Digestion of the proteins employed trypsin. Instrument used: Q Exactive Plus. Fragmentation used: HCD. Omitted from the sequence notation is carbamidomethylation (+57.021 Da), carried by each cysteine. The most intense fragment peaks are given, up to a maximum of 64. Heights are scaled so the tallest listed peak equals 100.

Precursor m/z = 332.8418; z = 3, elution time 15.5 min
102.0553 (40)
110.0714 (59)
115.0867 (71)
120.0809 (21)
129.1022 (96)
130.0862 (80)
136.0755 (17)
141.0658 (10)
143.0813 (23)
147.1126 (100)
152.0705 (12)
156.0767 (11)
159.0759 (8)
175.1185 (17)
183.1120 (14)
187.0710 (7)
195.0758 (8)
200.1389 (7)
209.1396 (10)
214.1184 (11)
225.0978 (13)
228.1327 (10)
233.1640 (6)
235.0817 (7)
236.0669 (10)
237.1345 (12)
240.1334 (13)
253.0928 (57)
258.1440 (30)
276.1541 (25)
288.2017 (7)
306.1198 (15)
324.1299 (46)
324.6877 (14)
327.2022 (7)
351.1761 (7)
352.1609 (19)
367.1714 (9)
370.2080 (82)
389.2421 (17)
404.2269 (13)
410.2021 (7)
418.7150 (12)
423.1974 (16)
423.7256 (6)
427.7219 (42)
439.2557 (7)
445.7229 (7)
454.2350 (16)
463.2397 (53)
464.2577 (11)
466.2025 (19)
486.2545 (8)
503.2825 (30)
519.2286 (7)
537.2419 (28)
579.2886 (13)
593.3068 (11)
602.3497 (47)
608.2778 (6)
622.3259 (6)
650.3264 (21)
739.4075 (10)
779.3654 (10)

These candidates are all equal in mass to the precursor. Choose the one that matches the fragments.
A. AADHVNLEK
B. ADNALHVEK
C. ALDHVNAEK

A (AADHVNLEK). Number of matched b and y ions: 11 for A, 4 for B and 4 for C.

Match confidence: very strong
Fragment annotation: [(147.1126, "y1+"), (276.1541, "y2+"), (389.2421, "y3+"), (503.2825, "y4+"), (602.3497, "y5+"), (739.4075, "y6+"), (370.2080, "y6++"), (427.7219, "y7++"), (463.2397, "y8++"), (143.0813, "b2+"), (608.2778, "b6+"), (129.1022, "y1-H2O+"), (130.0862, "y1-NH3+"), (258.1440, "y2-H2O+"), (486.2545, "y4-NH3+"), (418.7150, "y7-H2O++"), (454.2350, "y8-H2O++"), (115.0867, "a2+"), (159.0759, "internal AD-CO"), (187.0710, "internal AD"), (200.1389, "internal NL-CO"), (209.1396, "internal HV-CO"), (214.1184, "internal VN"), (225.0978, "internal DH-CO"), (228.1327, "internal NL"), (237.1345, "internal HV"), (253.0928, "internal DH"), (324.1299, "internal ADH"), (327.2022, "internal VNL"), (351.1761, "internal HVN"), (352.1609, "internal DHV"), (423.1974, "internal ADHV"), (464.2577, "internal HVNL"), (466.2025, "internal DHVN"), (102.0553, "E immonium"), (110.0714, "H immonium")]